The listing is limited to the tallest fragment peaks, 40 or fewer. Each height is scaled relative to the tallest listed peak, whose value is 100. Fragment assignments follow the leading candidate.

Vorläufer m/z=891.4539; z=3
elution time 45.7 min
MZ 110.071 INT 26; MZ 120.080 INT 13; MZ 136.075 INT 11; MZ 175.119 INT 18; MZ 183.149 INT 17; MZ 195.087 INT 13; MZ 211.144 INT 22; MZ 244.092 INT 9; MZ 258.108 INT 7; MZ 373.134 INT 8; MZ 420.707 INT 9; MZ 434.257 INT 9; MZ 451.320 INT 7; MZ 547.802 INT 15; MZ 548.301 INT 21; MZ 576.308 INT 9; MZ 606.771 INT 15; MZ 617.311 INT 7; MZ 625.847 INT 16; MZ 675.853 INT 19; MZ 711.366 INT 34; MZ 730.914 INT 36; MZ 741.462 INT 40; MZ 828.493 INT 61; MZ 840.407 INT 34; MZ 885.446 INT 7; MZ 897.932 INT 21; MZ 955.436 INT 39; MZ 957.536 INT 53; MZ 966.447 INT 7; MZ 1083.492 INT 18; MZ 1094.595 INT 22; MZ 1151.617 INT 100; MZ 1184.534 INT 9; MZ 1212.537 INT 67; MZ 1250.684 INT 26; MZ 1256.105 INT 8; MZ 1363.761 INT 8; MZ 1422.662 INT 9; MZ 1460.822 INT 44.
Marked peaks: y1 (175.119); y7 (741.462); y8 (828.493); y9 (957.536); y10 (1094.595); y10++ (547.802); y11 (1151.617); y11++ (576.308); y12 (1250.684); y12++ (625.847); y13 (1363.761); y14 (1460.822); y14++ (730.914); b1 (434.257); b2 (548.301); b3 (711.366); b4 (840.407); b5 (955.436); b6 (1083.492); b7 (1212.537); b9 (1422.662); b14++ (966.447); a7 (1184.534); parent-H2O+++ (885.446); internal-PL-CO (183.149); internal-GH (195.087); internal-PL (211.144); internal-DQ (244.092); internal-QE (258.108); internal-EDQ (373.134); imm. H (110.071); imm. Y (136.075)
First choice: [TMTpro]-ENYEDQEPLVGHESPITLAAR
Match confidence: 99%
Modifications: a TMTpro tag on the N-terminus
Formula: C110[13C]7H183N29[15N]2O40
Mass error: -0.6 ppm
Intensity explained: 89%
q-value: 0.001
Protein: 182 kDa tankyrase-1-binding protein (Tnks1bp1, P58871)
Organism: Mus musculus
Neutral mass: 2671.340 Da

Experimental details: The specimen is from Mus musculus. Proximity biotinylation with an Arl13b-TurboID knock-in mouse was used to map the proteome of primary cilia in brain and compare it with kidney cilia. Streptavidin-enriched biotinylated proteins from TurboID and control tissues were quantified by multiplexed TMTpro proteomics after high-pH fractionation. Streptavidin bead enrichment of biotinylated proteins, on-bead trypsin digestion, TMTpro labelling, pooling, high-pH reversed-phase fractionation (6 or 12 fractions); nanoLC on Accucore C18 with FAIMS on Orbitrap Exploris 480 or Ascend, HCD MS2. Digest: trypsin. MS/MS fragmentation: HCD.